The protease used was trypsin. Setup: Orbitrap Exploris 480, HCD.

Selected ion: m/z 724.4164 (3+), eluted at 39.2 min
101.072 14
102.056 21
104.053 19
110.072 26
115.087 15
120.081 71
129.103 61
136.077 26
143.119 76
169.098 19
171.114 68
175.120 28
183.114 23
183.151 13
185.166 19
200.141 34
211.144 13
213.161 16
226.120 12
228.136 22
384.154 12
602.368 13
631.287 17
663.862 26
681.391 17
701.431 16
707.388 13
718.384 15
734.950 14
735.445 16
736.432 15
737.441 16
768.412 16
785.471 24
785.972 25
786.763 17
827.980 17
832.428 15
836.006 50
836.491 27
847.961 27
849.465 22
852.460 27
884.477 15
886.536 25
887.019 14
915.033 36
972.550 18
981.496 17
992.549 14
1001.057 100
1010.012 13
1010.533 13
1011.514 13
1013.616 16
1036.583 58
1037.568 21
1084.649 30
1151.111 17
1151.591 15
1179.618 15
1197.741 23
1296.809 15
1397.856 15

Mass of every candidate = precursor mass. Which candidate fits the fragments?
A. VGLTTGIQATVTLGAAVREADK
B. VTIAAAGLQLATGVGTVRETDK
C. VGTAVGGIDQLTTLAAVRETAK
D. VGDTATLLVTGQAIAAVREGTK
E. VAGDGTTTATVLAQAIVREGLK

E fits best. Count the b and y ions that match: 1 for A, 1 for B, 1 for C, 1 for D and 16 for E.

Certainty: 90%
Peak labels: imm(Q) = 101.07, imm(E) = 102.06, y1-H2O = 129.10, a2 = 143.12, b2 = 171.11, int(VL-CO) = 185.17, a3 = 200.14, int(VL) = 213.16, b3 = 228.14, y5 = 602.37, y6 = 701.43, y14 2+ = 734.95, y15 2+ = 785.47, y15 2+ 13C = 785.97, y16 2+ = 836.01, y18 2+ = 915.03, y19 2+ = 972.55, y20-NH3 2+ = 992.55, y20 2+ = 1001.06, y9 = 1013.62, y21 2+ = 1036.58, y10 = 1084.65, y11 = 1197.74, y12 = 1296.81, y13 = 1397.86